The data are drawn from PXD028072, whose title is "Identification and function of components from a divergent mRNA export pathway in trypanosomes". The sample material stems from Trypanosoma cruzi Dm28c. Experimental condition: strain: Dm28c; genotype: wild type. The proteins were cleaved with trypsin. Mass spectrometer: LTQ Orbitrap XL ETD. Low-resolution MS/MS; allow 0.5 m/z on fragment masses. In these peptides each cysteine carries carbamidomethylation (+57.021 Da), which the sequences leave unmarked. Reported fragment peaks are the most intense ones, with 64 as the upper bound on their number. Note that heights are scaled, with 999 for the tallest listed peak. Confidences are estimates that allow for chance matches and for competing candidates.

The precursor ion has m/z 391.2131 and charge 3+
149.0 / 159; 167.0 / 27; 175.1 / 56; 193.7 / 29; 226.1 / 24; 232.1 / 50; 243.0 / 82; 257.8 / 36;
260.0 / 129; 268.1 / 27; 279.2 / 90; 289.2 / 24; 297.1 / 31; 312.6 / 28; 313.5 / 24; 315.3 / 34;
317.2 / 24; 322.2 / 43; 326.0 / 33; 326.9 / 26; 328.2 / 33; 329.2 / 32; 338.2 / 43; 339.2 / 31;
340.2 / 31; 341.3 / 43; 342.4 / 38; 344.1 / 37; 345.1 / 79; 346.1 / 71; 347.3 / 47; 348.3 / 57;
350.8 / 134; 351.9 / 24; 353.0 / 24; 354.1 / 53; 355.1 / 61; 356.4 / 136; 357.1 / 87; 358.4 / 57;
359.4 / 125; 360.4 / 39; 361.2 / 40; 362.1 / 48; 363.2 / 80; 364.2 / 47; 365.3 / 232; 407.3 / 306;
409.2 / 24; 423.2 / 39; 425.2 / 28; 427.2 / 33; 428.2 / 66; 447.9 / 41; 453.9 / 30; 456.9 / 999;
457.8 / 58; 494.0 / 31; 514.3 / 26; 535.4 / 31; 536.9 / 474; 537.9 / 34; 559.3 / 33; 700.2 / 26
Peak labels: 456.9: y9++; 536.9: y10++; 407.3: y8++; 350.8: y7++; 260.0: b2; 175.1: y1; 700.2: y7; 514.3: y5; 289.2: y3
Matches:
#1 VCVLADKPGGR - 99%
Mods: only the fixed ones | Molecular formula: C49H86N16O15S | Precursor mass error: -0.4 ppm | Matched intensity: 44% | Bond coverage: 7 of 10 | Source protein: Hypoxanthine-guanine phosphoribosyltransferase (TCDM_05590, V5DEL0) | Position in protein: 248-258 | Organism: Trypanosoma cruzi | Neutral mass: 1170.617 Da